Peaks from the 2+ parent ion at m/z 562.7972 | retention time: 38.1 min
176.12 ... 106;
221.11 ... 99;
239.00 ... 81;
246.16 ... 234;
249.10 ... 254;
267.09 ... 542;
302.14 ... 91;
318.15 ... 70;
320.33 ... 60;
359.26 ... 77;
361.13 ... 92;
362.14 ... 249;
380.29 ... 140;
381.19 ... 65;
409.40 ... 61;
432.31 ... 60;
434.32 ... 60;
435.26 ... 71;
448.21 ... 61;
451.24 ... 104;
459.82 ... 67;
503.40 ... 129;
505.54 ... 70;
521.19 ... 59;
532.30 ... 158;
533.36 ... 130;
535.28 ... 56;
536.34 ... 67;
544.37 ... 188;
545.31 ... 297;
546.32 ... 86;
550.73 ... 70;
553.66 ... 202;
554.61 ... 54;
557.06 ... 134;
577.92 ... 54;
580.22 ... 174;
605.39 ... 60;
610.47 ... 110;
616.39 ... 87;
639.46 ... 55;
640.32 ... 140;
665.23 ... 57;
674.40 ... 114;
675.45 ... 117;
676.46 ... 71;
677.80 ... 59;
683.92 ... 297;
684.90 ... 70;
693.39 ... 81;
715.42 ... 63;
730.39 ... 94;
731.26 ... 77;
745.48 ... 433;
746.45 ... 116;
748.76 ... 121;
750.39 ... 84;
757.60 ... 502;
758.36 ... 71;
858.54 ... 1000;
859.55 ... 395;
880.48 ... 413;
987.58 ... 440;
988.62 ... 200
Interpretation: HELAELAWR (firm, 99%)
Error: +2.1 ppm; Explained intensity: 51%; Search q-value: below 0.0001; Precursor neutral mass: 1123.580 Da
Matched peaks: 239.00 (a2+) | 249.10 (b2-H2O+) | 267.09 (b2+) | 361.13 (y2+) | 362.14 (b3-H2O+) | 380.29 (b3+) | 432.31 (y3+) | 451.24 (b4+) | 545.31 (y4+) | 546.32 (y4+ 13C) | 553.66 (p-H2O++) | 580.22 (b5+) | 674.40 (y5+) | 675.45 (b6-H2O+) | 693.39 (b6+) | 745.48 (y6+) | 858.54 (y7+) | 859.55 (y7+ 13C) | 987.58 (y8+) | 988.62 (y8+ 13C)

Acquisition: Derived from Cutibacterium granulosum DSM 20700. Protease: trypsin. These are CID spectra acquired on Orbitrap Fusion Lumos. Fragments were measured at unit resolution, so match them within 0.5 m/z.